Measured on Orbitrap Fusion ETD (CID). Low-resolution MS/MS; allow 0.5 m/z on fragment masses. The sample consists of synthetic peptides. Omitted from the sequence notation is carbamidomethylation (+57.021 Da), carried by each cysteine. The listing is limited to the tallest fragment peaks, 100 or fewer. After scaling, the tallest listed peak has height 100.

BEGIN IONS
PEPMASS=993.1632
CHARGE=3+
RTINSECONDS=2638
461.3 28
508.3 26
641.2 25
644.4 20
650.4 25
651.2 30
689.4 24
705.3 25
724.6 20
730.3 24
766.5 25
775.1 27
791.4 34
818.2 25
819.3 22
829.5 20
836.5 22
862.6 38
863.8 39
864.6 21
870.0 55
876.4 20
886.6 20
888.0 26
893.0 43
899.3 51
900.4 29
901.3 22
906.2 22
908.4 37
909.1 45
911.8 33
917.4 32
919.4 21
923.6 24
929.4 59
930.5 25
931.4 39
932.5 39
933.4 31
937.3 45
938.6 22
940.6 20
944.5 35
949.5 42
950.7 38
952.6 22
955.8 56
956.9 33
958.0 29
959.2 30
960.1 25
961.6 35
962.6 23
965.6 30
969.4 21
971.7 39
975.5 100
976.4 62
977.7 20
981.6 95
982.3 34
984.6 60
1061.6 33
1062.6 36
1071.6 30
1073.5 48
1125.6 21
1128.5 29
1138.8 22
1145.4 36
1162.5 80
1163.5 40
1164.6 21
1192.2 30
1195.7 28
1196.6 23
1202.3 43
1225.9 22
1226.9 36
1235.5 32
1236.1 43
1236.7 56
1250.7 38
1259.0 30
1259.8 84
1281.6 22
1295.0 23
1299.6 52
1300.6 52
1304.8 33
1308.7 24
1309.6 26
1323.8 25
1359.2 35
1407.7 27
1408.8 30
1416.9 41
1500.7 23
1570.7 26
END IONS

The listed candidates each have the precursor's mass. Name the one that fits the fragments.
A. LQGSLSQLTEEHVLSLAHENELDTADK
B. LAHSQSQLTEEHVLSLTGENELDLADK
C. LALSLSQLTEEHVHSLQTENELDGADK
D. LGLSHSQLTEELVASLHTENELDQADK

D
Matched b and y ions: 3 for A, 1 for B, 4 for C and 24 for D.

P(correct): 99%
Fragment ions:
461.3 y4
508.3 b5
650.4 y11++
689.4 y6
705.3 b7-H2O
818.2 y7
836.5 b8
870.0 y23+++
908.4 b17++
919.4 b9-H2O
932.5 y8
959.2 b18++
1061.6 y9
1071.6 y19++ or b20-H2O++
1128.5 y20++
1145.4 b21++
1162.5 y10
1163.5 y10 iso1
1192.2 y21++
1195.7 b11
1196.6 b11 iso1
1236.1 y22++
1259.0 b23++
1281.6 y11-H2O
1299.6 y11
1300.6 y11 iso1
1308.7 b12
1407.7 b13
1570.7 y14